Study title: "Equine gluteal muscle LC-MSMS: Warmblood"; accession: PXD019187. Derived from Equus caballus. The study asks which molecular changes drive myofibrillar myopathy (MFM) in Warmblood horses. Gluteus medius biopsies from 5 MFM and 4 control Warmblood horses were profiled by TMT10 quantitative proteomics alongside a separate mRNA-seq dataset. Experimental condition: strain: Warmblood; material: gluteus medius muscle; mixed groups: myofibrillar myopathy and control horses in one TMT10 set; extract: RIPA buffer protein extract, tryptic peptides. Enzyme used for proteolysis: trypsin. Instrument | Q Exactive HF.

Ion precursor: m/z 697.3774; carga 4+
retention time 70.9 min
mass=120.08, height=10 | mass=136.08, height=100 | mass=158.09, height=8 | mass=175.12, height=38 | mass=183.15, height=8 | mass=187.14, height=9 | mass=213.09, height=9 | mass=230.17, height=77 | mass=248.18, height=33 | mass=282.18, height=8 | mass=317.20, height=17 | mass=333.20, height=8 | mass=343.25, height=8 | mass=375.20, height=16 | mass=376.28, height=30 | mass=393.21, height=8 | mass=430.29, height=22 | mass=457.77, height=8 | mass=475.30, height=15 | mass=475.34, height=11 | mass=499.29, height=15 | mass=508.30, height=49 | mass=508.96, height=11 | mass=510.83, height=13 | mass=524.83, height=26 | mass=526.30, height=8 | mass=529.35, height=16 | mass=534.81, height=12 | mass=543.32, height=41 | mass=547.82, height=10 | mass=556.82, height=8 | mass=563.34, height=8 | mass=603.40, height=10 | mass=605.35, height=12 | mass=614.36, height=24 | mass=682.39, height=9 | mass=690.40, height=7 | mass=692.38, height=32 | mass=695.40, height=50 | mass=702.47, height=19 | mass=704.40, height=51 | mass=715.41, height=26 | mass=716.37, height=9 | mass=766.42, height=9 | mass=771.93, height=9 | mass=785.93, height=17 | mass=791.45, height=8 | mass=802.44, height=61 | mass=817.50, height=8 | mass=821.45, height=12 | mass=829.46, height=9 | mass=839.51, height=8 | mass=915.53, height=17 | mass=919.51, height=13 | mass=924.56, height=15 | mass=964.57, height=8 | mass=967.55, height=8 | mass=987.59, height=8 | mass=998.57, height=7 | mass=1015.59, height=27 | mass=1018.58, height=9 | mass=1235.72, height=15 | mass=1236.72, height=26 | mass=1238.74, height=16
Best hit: [TMT6plex]-RPLGNFTPPPTYAETLSTAPLASR [99%]
Elemental formula: C123[13C]4H201N32[15N]O37
Theoretical neutral mass: 2785.4966 Da
From protein: Synaptopodin (SYNPO, A0A3Q2HD71)
Neutral mass: 2785.480 Da
Order taken from the database: R1-F6, P10-T11, E14-T15, P20-S23
Ion assignments:
- 120.08: Imm-F
- 136.08: Imm-Y
- 158.09: y1-NH3
- 175.12: y1
- 230.17: tag ion
- 282.18: int APL
- 393.21: y8-NH3++
- 457.77: b6++
- 499.29: b7-H2O++
- 508.30: b7++
- 526.30: y5-NH3
- 543.32: y5
- 547.82: b8-H2O++
- 556.82: b8++
- 605.35: b9++
- 614.36: y6
- 695.40: b11-H2O++
- 704.40: b11++
- 715.41: y7
- 785.93: b12++
- 802.44: y8
- 821.45: b13++
- 915.53: y9
- 987.59: a7
- 1015.59: b7